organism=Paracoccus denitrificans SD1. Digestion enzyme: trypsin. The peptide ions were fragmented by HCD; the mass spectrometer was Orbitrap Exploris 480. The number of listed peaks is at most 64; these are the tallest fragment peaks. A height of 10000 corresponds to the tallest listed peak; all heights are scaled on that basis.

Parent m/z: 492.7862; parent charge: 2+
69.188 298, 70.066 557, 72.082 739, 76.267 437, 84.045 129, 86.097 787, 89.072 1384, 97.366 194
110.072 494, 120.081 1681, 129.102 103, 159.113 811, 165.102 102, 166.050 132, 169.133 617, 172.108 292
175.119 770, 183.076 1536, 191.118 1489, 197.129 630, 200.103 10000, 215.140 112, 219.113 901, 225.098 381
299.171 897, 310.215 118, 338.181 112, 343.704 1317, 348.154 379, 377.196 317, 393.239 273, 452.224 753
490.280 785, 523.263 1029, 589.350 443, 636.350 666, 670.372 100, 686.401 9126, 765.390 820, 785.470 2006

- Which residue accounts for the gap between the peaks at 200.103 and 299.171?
  Peak-to-peak difference 99.068; matches valine (V), residue mass 99.068.

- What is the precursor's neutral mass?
  In daltons, 983.558, from (m/z − 1.00728) × 2.

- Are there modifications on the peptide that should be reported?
  None.

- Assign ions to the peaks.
  175.119 (y1) | 377.196 (y3) | 490.280 (y4) | 589.350 (y5) | 686.401 (y6) | 343.704 (y6(2+)) | 785.470 (y7) | 393.239 (y7(2+)) | 200.103 (b2) | 299.171 (b3) | 183.076 (b2-NH3) | 172.108 (a2) | 169.133 (VP-CO internal) | 197.129 (VP internal) | 310.215 (PVL internal) | 70.066 (immonium P) | 72.082 (immonium V) | 84.045 (immonium Q-NH3) | 86.097 (immonium L/I)

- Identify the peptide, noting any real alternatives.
  1. AQVPVLMAR	near certain
Probable second peptide in the scan: AFELAGYGR (2+), giving 219.113 (b2) | 348.154 (b3) | 452.224 (y4) | 523.263 (y5) | 636.350 (y6) | 765.390 (y7)